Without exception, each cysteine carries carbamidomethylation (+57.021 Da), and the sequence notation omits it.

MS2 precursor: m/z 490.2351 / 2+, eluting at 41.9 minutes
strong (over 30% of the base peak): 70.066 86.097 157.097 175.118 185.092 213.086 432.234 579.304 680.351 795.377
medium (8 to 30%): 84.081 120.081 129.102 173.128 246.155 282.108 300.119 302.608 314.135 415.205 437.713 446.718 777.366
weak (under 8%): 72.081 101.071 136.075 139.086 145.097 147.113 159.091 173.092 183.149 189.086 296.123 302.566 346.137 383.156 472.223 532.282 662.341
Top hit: SPDTFWAR (99%)
Chemical formula: C45H62N12O13
Calculated mass: 978.4559 Da
Error: -0.3 ppm
Matched intensity: 81%
Backbone bonds with an ion: 7 of 7
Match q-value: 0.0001
Protein: Acetyl-coenzyme A synthetase (ASPBRDRAFT_43884, A0A1L9UH34)
Position in protein: 55-62
Species: Aspergillus brasiliensis
Observed mass: 978.456 Da
Order taken from the database: none
Labelled peaks: 70.066: P immonium | 795.377: y6 | 157.097: a2 | 680.351: y5 | 185.092: b2 | 579.304: y4 | 213.086: int(PD) | 432.234: y3 | 175.118: y1 | 446.718: y7++ | 120.081: F immonium | 437.713: y7-H2O++ | 300.119: b3 | 246.155: y2 | 777.366: y6-H2O | 282.108: b3-H2O | 314.135: int(PDT) | 415.205: y3-NH3 | 159.091: W immonium | 383.156: b4-H2O | 662.341: y5-H2O | 296.123: int(PDT-H2O)

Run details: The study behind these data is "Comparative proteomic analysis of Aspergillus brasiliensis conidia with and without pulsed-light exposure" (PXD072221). Species: Aspergillus brasiliensis CBS 101740. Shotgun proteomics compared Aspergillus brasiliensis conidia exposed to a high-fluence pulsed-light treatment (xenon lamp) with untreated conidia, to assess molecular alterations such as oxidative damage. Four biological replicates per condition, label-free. Sample details: strain: CBS 101740; material: conidia; treatment: untreated control; dose: 0 J/cm2. Enzyme: trypsin. Measured on Q Exactive HF.